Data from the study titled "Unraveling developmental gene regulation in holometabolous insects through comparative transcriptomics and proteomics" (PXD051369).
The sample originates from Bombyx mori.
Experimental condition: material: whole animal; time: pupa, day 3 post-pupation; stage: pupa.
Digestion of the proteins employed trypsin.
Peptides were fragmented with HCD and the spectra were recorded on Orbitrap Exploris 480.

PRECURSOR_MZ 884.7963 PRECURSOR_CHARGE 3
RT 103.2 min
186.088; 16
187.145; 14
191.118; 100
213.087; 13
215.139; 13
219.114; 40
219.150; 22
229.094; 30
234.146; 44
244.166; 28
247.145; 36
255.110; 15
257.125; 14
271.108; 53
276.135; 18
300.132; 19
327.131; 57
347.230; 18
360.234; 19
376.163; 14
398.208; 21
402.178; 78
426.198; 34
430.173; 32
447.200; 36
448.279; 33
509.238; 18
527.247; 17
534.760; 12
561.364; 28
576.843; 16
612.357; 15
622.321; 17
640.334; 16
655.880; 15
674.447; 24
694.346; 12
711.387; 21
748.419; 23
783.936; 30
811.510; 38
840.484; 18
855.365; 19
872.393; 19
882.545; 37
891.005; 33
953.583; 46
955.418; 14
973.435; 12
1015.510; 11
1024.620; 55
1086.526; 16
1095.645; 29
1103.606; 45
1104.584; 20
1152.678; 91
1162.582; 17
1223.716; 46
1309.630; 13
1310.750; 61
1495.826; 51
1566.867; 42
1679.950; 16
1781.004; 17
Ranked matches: {"AFGGNPDNVTLAGQSAGAAAAHLLTLSK": 0.99}
Chemical formula: C115H186N34O38; Calculated monoisotopic mass: 2651.3667 Da; Cleavages seen: 19 of 27; Source protein: Carboxylic ester hydrolase (JHE, Q8WSJ5); Organism: Bombyx mori; Observed mass: 2651.367 Da
Peak labels: 234.146 y2; 347.230 y3; 448.279 y4; 561.364 y5; 674.447 y6; 811.510 y7; 882.545 y8; 953.583 y9; 1024.620 y10; 1152.678 y12; 576.843 y12 2+; 1223.716 y13; 612.357 y13 2+; 1310.750 y14; 655.880 y14 2+; 1495.826 y16; 748.419 y16 2+; 1566.867 y17; 783.936 y17 2+; 1679.950 y18; 840.484 y18 2+; 1781.004 y19; 891.005 y19 2+; 1103.606 y23 2+; 219.114 b2; 276.135 b3; 447.200 b5; 872.393 b9; 973.435 b10; 1086.526 b11; 711.387 y15-NH3 2+; 430.173 b5-NH3; 855.365 b9-NH3; 191.118 a2; 186.088 GQ internal; 187.145 TL-CO internal; 213.087 PD internal; 215.139 TL internal; 229.094 GGN internal; 257.125 AGQ internal; 327.131 NPD internal; 376.163 FGGN internal; 426.198 PDNV internal; 527.247 PDNVT internal; 640.334 PDNVTL internal